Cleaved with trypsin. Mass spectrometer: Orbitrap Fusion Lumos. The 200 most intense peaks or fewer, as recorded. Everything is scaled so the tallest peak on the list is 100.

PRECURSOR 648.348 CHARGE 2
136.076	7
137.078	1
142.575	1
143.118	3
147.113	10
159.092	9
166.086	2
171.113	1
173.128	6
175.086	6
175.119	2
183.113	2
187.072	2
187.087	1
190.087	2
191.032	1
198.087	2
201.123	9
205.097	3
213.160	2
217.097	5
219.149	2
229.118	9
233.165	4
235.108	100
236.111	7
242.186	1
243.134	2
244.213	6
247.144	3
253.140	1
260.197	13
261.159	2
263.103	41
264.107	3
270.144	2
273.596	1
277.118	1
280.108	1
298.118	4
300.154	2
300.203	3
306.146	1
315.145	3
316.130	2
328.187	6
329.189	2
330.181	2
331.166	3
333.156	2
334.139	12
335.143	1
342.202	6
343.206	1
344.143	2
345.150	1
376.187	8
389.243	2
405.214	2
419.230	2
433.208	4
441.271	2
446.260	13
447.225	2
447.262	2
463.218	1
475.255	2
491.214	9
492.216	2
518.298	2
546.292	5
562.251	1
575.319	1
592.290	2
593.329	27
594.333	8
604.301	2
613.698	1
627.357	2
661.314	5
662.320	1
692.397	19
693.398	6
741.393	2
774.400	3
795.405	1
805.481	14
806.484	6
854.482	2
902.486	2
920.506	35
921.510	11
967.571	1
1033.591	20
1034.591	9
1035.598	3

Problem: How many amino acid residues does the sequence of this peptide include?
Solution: A total of 11 residues.

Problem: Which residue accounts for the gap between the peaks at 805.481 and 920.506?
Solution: A residue mass of 115.027, that of aspartate (D), matches the observed gap of 115.025.

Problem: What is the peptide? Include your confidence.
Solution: DFLDLVFGEIK
Confidence: 99%

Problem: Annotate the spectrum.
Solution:
147.113  y1 +K
260.197  y2 +I
389.243  y3 +E
446.260  y4 +G
593.329  y5 +F
692.397  y6 +V
805.481  y7 +L
920.506  y8 +D
1033.591  y9 +L
263.103  b2 +DF
376.187  b3 +L
491.214  b4 +D
604.301  b5 +L
242.186  y2-H2O
575.319  y5-H2O
235.108  a2
463.218  a4
187.072  GE internal
201.123  LD-CO internal
205.097  FG internal
213.160  LV internal
219.149  VF-CO internal
229.118  LD internal
233.165  FL-CO internal
243.134  EI internal
247.144  VF internal
261.159  FL internal
300.154  GEI internal
316.130  FGE-H2O internal
328.187  DLV internal
334.139  FGE internal
342.202  LDL internal
433.208  VFGE internal
441.271  LDLV internal
447.225  FGEI internal
475.255  DLVF internal
236.111  a2 iso1
264.107  b2 iso1
329.189  DLV internal iso1
335.143  FGE internal iso1
343.206  LDL internal iso1
447.262  y4 iso1
492.216  b4 iso1
594.333  y5 iso1
693.398  y6 iso1
806.484  y7 iso1
921.510  y8 iso1
1034.591  y9 iso1
1035.598  y9 iso2

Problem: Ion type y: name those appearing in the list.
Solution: y1, y2, y3, y4, y5, y6, y7, y8 and y9.

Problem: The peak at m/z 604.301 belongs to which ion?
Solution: The ion b5 accounts for m/z 604.301: the first 5 residues (DFLDL), charge 1+.